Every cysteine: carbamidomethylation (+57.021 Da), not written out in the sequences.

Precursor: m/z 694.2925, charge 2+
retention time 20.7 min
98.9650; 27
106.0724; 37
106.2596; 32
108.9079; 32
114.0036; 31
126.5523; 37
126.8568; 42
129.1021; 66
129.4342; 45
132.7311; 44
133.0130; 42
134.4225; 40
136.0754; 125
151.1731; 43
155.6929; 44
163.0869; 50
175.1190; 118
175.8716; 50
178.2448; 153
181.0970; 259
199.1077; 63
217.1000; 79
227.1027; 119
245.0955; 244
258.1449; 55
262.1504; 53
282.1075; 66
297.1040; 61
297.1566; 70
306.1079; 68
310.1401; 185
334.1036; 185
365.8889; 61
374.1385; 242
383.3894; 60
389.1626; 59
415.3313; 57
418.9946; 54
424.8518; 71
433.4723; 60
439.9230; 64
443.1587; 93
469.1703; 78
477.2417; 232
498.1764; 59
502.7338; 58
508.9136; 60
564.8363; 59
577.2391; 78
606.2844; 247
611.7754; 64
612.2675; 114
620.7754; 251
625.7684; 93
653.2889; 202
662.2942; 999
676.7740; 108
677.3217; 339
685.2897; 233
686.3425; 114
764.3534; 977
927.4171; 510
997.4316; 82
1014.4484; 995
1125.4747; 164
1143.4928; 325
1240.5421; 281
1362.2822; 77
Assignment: M(+15.99)PESYSAENTSR - 99%
Mods: oxidation on M1
Error: -1.2 ppm
Bond coverage: 10 of 11
Fragment assignments:
136.0754  imm Y
175.1190  y1
181.0970  b2-CH4SO
199.1077  PE-CO internal
217.1000  a2
227.1027  PE internal
245.0955  b2
262.1504  y2
310.1401  b3-CH4SO
374.1385  b3
443.1587  b4-H2O
477.2417  y4
606.2844  y5
611.7754  y11-H2O(2+)
612.2675  y11-NH3(2+)
620.7754  y11(2+)
662.2942  p-CH4SO(2+)
677.3217  y6
685.2897  p-H2O(2+)
764.3534  y7
927.4171  y8
997.4316  y9-NH3
1014.4484  y9
1125.4747  y10-H2O
1143.4928  y10
1240.5421  y11

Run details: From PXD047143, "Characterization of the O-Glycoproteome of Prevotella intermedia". Sampled organism(s): Prevotella intermedia ATCC 25611 = DSM 20706. The digestion used trypsin. Acquired on Orbitrap Fusion Lumos.